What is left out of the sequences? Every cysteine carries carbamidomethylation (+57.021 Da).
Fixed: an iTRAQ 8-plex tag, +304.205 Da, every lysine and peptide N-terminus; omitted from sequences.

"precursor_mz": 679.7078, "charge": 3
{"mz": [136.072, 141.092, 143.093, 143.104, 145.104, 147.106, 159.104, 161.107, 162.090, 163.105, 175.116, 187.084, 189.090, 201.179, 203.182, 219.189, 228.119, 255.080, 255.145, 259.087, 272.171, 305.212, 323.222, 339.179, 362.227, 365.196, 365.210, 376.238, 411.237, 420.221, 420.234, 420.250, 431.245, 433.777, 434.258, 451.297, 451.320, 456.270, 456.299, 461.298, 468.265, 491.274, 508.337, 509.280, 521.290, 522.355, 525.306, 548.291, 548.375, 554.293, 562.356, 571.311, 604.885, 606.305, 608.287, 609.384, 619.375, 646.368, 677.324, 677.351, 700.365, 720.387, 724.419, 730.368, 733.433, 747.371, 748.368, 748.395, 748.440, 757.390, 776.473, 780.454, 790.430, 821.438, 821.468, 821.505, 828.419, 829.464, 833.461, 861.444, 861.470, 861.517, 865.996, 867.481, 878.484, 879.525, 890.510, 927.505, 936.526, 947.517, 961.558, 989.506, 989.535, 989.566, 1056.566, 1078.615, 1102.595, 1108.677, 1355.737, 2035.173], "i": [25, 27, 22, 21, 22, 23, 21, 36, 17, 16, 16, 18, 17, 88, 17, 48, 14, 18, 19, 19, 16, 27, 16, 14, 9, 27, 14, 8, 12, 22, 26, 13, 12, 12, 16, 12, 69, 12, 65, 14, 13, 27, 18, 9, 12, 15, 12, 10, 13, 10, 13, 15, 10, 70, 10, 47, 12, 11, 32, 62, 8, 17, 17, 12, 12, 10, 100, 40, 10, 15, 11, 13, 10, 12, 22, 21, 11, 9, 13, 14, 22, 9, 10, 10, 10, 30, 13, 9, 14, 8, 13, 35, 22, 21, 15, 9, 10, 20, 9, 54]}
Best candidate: DAN[Deamidated]AALQINPDSAK [confident, 99%]
Calculated mass: 2036.1000 Da
Precursor mass error: +0.8 ppm
Intensity explained: 29%
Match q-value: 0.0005
Neutral mass: 2036.102 Da
Fragment assignments: 451.320 = y1, 522.355 = y2, 609.384 = y3, 724.419 = y4, 821.468 = y5, 411.237 = y5++, 468.265 = y6++, 420.234 = b1, 491.274 = b2, 606.305 = b3, 677.351 = b4, 748.368 = b5, 861.470 = b6, 989.535 = b7, 1102.595 = b8, 730.368 = b5-H2O, 720.387 = a5, 305.212 = whole tag

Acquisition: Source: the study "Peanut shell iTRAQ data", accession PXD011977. The sample was taken from Arachis hypogaea. The sample: run type: fraction series; material: shell; extract: high-pH reversed-phase peptide fraction; itraq channels: mixed treatment conditions. Digestion protease: trypsin. Source instrument: TripleTOF 5600.